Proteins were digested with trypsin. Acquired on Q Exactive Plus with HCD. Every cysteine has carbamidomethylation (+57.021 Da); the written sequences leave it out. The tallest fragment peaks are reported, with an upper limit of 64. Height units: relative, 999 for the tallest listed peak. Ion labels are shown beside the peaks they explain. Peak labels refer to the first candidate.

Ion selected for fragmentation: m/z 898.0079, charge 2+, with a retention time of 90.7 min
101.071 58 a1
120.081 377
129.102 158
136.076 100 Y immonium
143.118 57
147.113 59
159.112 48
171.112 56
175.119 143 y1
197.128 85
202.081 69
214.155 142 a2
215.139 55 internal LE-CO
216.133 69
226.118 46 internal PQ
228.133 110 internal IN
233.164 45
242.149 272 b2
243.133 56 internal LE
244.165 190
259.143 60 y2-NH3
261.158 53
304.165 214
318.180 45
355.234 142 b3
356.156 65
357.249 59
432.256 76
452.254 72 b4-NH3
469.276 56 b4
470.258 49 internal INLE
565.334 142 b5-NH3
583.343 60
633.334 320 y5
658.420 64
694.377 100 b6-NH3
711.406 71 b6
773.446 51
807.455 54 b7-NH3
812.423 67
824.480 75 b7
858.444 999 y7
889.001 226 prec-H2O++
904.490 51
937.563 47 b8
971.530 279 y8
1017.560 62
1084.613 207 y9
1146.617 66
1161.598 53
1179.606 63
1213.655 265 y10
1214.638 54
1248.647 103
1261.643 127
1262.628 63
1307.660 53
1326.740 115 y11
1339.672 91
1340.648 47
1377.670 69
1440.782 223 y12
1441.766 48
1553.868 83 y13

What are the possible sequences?
1. QLINLELLPQPPYTR [very high, 99%]
Probable co-eluting peptide: GVFLESGSAEEFALLPK, charge 2, m/z 897.47; its peaks: y1 147.113, y2 244.165, b3 304.165, y3 357.249, y9 1017.560, y12 1248.647